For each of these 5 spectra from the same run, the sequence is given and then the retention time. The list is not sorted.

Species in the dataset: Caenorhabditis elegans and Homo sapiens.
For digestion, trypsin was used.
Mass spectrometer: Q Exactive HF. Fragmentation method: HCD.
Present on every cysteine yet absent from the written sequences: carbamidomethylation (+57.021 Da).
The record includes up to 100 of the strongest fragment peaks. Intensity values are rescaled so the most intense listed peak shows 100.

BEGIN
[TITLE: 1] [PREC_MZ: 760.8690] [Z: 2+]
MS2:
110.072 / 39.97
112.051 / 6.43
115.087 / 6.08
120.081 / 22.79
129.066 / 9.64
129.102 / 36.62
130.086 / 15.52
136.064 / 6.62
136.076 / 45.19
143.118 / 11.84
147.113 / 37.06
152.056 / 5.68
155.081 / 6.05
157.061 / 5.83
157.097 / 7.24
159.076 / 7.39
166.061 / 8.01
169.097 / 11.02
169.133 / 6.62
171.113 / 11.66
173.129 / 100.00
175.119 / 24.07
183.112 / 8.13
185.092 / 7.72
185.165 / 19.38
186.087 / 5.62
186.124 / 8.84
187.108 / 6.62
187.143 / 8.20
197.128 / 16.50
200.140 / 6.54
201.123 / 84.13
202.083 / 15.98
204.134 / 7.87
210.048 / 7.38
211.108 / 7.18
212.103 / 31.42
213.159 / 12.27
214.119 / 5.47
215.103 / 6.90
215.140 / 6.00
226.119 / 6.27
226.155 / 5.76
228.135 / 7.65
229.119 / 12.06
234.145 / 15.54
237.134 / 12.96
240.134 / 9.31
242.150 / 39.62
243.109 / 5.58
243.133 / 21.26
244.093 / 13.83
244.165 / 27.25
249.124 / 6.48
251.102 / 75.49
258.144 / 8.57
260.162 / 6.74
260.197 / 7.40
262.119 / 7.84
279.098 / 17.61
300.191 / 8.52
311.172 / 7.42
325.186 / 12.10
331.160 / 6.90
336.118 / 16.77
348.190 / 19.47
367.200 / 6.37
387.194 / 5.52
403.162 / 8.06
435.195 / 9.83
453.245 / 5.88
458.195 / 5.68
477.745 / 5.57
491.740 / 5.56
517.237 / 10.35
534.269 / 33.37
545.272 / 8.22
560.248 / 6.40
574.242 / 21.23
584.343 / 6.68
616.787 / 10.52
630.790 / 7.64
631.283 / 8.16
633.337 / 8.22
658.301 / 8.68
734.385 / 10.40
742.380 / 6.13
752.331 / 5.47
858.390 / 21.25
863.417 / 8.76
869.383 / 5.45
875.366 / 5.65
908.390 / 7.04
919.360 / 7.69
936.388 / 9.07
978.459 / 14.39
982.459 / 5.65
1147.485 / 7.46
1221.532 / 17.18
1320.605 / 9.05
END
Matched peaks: 147.113 y_1 | 234.145 y_2 | 348.190 y_3 | 534.269 y_4 | 633.337 y_5 | 734.385 y_6 | 863.417 y_7 | 978.459 y_8 | 1221.532 y_10 | 1320.605 y_11 | 201.123 b_2 | 300.191 b_3 | 658.301 b_6 | 129.102 y_1-H2O | 130.086 y_1-NH3 | 331.160 y_3-NH3 | 517.237 y_4-NH3 | 183.112 b_2-H2O | 173.129 a_2
Match: SIVDQDETVWNSK, 99%
Eluted at 86.7 min

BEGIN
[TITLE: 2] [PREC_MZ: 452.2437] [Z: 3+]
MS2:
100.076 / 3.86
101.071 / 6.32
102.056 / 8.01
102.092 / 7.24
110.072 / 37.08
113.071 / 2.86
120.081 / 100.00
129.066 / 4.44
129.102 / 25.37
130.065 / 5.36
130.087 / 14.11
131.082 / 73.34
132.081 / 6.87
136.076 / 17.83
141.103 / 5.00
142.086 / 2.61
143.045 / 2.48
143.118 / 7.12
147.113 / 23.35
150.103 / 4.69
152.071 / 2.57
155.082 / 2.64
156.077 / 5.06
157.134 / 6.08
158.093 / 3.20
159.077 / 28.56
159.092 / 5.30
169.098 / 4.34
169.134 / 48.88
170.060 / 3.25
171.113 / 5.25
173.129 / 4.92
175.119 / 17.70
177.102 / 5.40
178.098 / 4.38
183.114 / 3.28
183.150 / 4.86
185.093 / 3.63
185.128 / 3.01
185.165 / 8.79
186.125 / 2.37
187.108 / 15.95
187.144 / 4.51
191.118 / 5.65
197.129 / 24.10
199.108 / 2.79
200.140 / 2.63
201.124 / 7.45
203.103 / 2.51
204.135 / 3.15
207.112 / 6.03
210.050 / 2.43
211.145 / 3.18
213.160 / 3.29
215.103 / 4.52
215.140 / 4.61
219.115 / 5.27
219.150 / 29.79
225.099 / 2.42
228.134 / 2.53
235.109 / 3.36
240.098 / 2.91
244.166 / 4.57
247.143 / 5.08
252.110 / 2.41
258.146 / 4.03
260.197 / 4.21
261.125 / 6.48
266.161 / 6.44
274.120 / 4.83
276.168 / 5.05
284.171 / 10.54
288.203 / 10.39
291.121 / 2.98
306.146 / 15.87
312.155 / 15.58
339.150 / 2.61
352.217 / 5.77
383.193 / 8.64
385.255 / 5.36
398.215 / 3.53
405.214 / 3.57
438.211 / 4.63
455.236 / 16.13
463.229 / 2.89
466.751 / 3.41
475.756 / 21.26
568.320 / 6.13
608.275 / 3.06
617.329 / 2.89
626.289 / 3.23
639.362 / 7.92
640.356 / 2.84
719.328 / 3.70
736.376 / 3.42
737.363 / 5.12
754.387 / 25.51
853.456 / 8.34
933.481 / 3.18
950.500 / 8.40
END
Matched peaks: 147.113 y_1 | 284.171 y_2 | 398.215 y_3 | 455.236 y_4 | 568.320 y_5 | 639.362 y_6 | 754.387 y_7 | 853.456 y_8 | 950.500 y_9 | 475.756 y_9^2 | 159.077 b_2 | 306.146 b_3 | 405.214 b_4 | 129.102 y_1-H2O | 130.087 y_1-NH3 | 266.161 y_2-H2O | 438.211 y_4-NH3 | 736.376 y_7-H2O | 737.363 y_7-NH3 | 933.481 y_9-NH3 | 466.751 y_9-H2O^2 | 131.082 a_2 | 143.118 int. IG-CO | 157.134 int. AI-CO | 169.134 int. VP-CO | 171.113 int. IG | 185.128 int. AI | 187.108 int. VD-CO | 191.118 int. AF-CO | 197.129 int. VP | 215.103 int. VD | 219.115 int. AF | 219.150 int. FV-CO | 247.143 int. FV | 252.110 int. NH | 312.155 int. PVD | 383.193 int. PVDA | 110.072 imm(H) | 120.081 imm(F)
Match: SAFVPVDAIGNHK, 99%
Eluted at 81.5 min

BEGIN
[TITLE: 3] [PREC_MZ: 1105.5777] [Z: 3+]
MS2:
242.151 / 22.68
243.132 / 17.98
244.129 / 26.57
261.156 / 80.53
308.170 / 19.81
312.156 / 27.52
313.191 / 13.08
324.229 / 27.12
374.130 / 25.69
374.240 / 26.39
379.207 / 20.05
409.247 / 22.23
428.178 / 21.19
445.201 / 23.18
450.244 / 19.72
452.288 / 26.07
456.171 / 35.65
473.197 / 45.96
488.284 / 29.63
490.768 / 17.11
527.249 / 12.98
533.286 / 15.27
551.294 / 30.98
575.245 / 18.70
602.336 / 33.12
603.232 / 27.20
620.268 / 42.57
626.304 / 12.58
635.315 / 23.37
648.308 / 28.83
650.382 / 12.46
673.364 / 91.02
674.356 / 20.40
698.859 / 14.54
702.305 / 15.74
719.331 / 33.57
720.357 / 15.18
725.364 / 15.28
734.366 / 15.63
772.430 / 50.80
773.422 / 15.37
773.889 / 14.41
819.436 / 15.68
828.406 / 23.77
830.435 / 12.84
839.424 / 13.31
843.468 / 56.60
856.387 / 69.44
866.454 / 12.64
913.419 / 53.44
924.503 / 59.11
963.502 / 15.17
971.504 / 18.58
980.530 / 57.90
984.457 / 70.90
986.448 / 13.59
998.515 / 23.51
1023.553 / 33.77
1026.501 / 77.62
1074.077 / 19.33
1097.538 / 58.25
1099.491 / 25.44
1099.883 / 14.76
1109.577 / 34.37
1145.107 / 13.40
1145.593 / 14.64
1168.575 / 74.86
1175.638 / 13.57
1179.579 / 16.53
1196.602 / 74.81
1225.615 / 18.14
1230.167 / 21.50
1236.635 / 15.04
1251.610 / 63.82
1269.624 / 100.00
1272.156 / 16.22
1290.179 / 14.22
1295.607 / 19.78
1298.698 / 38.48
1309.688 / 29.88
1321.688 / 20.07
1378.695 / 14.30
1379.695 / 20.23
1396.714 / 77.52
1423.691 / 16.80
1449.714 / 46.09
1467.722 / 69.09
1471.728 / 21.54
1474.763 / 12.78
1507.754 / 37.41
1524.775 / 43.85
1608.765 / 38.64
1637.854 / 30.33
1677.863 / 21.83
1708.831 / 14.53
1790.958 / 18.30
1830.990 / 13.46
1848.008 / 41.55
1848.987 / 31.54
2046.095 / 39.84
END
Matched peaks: 261.156 y_2 | 374.240 y_3 | 488.284 y_4 | 673.364 y_6 | 772.430 y_7 | 843.468 y_8 | 980.530 y_9 | 490.768 y_9^2 | 1109.577 y_10 | 1196.602 y_11 | 1309.688 y_12 | 1396.714 y_13 | 698.859 y_13^2 | 1524.775 y_14 | 1637.854 y_15 | 819.436 y_15^2 | 1848.008 y_17 | 924.503 y_17^2 | 2046.095 y_19 | 1023.553 y_19^2 | 1074.077 y_20^2 | 1145.107 y_22^2 | 1230.167 y_24^2 | 1298.698 y_25^2 | 374.130 b_4 | 473.197 b_5 | 620.268 b_6 | 719.331 b_7 | 856.387 b_8 | 913.419 b_9 | 1026.501 b_10 | 1097.538 b_11 | 1168.575 b_12 | 1269.624 b_13 | 635.315 b_13^2 | 1467.722 b_15 | 734.366 b_15^2 | 1677.863 b_17 | 839.424 b_17^2 | 1790.958 b_18 | 1236.635 b_24^2 | 1272.156 b_25^2 | 1321.688 b_26^2 | 244.129 y_2-NH3 | 963.502 y_9-NH3 | 1179.579 y_11-NH3 | 1378.695 y_13-H2O | 1379.695 y_13-NH3 | 1507.754 y_14-NH3 | 1830.990 y_17-NH3 | 1290.179 y_25-NH3^2 | 456.171 b_5-NH3 | 702.305 b_7-NH3 | 1251.610 b_13-H2O | 626.304 b_13-H2O^2 | 1449.714 b_15-H2O | 725.364 b_15-H2O^2 | 773.889 b_16-H2O^2 | 830.435 b_17-H2O^2 | 445.201 a_5 | 828.406 a_8 | 242.151 int. LQ | 308.170 int. HGI | 324.229 int. PLL | 379.207 int. HGIA | 409.247 int. PTPL | 452.288 int. PLLQ
Match: SGDNVFVHGIAATPTPLLQSLSEHAVANNLNK, 99%
Eluted at 141.3 min

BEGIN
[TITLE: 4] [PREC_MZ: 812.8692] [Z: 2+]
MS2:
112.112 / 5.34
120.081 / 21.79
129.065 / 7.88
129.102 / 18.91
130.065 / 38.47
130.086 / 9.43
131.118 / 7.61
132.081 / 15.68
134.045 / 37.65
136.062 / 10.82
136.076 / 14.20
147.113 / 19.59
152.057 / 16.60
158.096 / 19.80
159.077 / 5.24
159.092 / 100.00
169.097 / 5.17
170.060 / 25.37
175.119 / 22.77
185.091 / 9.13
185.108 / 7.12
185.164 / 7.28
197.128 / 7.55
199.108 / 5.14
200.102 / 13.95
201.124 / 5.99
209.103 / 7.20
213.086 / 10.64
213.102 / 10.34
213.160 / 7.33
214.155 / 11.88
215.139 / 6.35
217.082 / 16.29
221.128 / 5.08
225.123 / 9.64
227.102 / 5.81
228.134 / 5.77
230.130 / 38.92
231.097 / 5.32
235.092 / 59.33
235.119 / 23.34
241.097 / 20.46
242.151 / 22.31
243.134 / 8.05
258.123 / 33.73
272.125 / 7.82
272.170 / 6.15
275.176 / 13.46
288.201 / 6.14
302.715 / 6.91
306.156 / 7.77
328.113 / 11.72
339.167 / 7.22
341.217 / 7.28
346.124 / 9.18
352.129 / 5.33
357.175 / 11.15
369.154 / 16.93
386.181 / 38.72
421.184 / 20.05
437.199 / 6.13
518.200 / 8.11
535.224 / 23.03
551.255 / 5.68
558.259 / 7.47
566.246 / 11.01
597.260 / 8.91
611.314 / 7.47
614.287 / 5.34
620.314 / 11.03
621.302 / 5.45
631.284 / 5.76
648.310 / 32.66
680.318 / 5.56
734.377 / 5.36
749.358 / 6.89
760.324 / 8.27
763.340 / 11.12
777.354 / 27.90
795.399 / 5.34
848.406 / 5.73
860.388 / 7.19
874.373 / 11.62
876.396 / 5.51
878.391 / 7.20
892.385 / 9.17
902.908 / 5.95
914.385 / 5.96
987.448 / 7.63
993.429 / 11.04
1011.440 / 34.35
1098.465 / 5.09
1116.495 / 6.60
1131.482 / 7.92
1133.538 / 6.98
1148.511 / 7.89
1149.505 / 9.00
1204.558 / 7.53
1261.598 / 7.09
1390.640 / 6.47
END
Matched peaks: 134.045 y_1 | 235.092 y_2 | 914.385 y_8 | 1011.440 y_9 | 258.123 b_2 | 386.181 b_3 | 614.287 b_5 | 848.406 b_7 | 1148.511 b_10 | 1261.598 b_11 | 1390.640 b_12 | 217.082 y_2-H2O | 346.124 y_3-H2O | 993.429 y_9-H2O | 369.154 b_3-NH3 | 597.260 b_5-NH3 | 1131.482 b_10-NH3 | 566.246 b_10-NH3^2 | 230.130 a_2 | 306.156 int. PHA | 357.175 int. QID | 421.184 int. DPHA | 535.224 int. PHADN | 648.310 int. PHADNI | 159.092 imm(W) | 1149.505 b_10 iso1
Match: WAQIDPHADNIETD, 99%
Eluted at 90.5 min

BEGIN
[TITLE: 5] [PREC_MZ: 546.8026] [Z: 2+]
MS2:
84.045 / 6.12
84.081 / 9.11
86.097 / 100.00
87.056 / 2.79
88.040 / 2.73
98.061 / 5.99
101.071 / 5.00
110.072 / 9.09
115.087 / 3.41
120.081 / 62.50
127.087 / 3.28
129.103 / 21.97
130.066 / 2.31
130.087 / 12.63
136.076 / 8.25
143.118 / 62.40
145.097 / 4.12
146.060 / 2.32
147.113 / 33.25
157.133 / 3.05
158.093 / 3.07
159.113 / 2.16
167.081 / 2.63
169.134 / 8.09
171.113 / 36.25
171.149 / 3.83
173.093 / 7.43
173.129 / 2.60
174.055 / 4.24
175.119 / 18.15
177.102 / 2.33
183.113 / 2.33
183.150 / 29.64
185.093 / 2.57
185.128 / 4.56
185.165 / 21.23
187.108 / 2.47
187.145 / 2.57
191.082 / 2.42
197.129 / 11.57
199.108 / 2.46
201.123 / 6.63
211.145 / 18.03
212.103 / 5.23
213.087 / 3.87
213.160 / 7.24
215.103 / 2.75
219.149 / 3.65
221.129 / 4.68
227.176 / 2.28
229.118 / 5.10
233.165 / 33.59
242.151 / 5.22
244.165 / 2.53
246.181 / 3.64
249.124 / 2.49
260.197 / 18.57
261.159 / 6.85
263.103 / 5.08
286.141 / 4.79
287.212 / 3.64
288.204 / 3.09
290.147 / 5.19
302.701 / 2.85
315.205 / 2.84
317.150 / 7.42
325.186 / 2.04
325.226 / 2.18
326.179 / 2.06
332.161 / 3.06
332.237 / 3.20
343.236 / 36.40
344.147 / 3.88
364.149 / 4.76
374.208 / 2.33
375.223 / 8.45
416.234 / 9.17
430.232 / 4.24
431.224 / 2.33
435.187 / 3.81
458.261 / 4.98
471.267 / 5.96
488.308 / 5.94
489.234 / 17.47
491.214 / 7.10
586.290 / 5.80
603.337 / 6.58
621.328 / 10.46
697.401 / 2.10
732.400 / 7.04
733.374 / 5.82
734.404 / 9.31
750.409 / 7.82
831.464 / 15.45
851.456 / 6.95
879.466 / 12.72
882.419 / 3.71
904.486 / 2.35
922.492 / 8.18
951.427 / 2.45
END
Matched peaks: 147.113 y_1 | 260.197 y_2 | 375.223 y_3 | 488.308 y_4 | 603.337 y_5 | 750.409 y_6 | 851.456 y_7 | 922.492 y_8 | 171.113 b_2 | 242.151 b_3 | 129.103 y_1-H2O | 130.087 y_1-NH3 | 732.400 y_6-H2O | 733.374 y_6-NH3 | 904.486 y_8-H2O | 325.186 b_4-H2O | 143.118 a_2 | 145.097 int. AT-CO | 157.133 int. LA-CO | 173.093 int. AT | 185.128 int. LA | 201.123 int. DI-CO | 221.129 int. TF-CO | 229.118 int. DI | 249.124 int. TF | 263.103 int. FD | 344.147 int. DID | 364.149 int. TFD | 435.187 int. ATFD | 491.214 int. FDID | 84.081 imm(K-NH3) | 86.097 imm(L/I) | 88.040 imm(D) | 120.081 imm(F)
Match: GLATFDIDLK, 99%
Eluted at 127.4 min